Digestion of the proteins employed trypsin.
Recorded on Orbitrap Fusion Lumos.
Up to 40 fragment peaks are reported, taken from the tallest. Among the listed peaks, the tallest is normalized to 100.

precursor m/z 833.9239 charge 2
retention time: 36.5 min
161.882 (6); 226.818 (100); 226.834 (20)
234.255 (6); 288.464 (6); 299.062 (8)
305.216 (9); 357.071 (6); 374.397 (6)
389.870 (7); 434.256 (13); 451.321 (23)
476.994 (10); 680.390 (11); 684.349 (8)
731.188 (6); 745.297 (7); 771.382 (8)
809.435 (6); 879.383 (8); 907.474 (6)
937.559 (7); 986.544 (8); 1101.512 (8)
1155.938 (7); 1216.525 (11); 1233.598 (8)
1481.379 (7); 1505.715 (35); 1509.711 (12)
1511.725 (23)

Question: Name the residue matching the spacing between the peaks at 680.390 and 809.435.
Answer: gap=129.045; residue=glutamate (E); residue mass=129.043

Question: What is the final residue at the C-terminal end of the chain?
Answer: Lysine, written K.

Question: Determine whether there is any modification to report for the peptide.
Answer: Yes. Modification list: a TMTpro tag on the N-terminus and a TMTpro tag on K9.

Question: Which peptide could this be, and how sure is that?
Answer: (tmtpro)-ESYSSENDK(tmtpro) (firm, 99%)

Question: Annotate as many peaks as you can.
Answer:
  451.321 y1
  680.390 y3
  809.435 y4
  1233.598 y8
  434.256 b1
  684.349 b3
  771.382 b4
  1101.512 b7
  1216.525 b8
  305.216 cleaved tag

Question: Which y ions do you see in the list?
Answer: y1, y3, y4 and y8.